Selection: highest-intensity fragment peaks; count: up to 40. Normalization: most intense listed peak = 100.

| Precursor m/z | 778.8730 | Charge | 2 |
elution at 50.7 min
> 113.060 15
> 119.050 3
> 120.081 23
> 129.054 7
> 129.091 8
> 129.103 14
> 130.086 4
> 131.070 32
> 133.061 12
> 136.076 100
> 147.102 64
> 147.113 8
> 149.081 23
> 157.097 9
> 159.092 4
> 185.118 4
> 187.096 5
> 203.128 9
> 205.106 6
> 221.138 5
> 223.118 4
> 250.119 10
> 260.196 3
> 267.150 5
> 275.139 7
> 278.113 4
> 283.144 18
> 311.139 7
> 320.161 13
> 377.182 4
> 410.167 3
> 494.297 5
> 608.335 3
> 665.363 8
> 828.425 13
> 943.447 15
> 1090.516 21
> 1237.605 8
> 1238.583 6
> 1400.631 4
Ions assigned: y1 +K at 147.11; y2 +L at 260.20; y4 +SF at 494.30; y5 +N at 608.34; y6 +G at 665.36; y7 +Y at 828.43; y8 +D at 943.45; y9 +F at 1090.52; b2 +GV at 157.10; b3 +Y at 320.16; y1-NH3 at 130.09; a2 at 129.10; internal-YF-CO at 283.14; internal-YF at 311.14; internal-FFD at 410.17; Imm-F at 120.08; Imm-Y at 136.08
Likeliest peptide: GVYFFDYGNSFLK
Conf.: firm, 99%
Intensity explained: 52% | Cleavages seen: 10 of 12 | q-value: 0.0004 | Neutral mass: 1555.731 Da

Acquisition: Protease: trypsin. Instrument: Q Exactive HF, HCD.